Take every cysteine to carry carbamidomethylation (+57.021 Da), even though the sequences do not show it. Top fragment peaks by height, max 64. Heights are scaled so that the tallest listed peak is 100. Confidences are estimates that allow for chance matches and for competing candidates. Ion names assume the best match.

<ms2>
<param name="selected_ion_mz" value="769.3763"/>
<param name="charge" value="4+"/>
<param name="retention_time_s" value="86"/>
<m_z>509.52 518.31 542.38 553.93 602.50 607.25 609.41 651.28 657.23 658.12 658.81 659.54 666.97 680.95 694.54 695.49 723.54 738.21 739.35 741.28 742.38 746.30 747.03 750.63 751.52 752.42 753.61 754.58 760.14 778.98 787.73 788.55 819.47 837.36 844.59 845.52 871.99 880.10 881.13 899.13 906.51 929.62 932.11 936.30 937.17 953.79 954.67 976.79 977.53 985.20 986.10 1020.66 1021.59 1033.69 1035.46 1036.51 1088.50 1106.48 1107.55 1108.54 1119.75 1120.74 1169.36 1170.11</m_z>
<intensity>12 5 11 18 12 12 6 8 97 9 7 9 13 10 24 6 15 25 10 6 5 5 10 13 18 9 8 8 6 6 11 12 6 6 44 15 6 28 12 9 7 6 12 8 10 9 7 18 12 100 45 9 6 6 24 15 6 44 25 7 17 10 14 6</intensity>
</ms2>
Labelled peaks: y5 (607.25), y6 +M (738.21), y7 +V (837.36), y10++ +HDQ (609.41), y11++ +D (666.97), y14++ +IEL (844.59), y15++ +A (880.10), y17++ +PI (985.20), y17+++ (657.23), y18++ +A (1020.66), y18+++ (680.95), b5 (542.38), b8 +YGG (819.47), b9 +S (906.51), b10 +E (1035.46), b11 +A (1106.48), b14++ +PIA (694.54), b17++ +IEL (871.99), b18++ +D (929.62), b22++ (1169.36), b11-H2O (1088.50), b21++ or y20-H2O++ (1119.75), y6 isotope (739.35), b10 isotope (1036.51), b11 isotope (1107.55)
Candidate sequences:
#1 FPAIIYGGSEAPIAIELDHDQVMNM(+15.99)QAK (0.90)
#2 FPAIIYGGSEAPIAIELDHDQVM(+15.99)NMQAK (0.10)
The doubt is over which residue is modified.
Mods: oxidation on M25
Chemical formula: C136H212N34O43S2
Precursor error: -4.2 ppm
Matched intensity: 58%
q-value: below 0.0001

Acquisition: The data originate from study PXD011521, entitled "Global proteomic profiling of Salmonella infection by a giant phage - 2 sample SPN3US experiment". Protease: trypsin. Run on LTQ Orbitrap Velos. The fragment scans are low resolution (about ±0.5 m/z).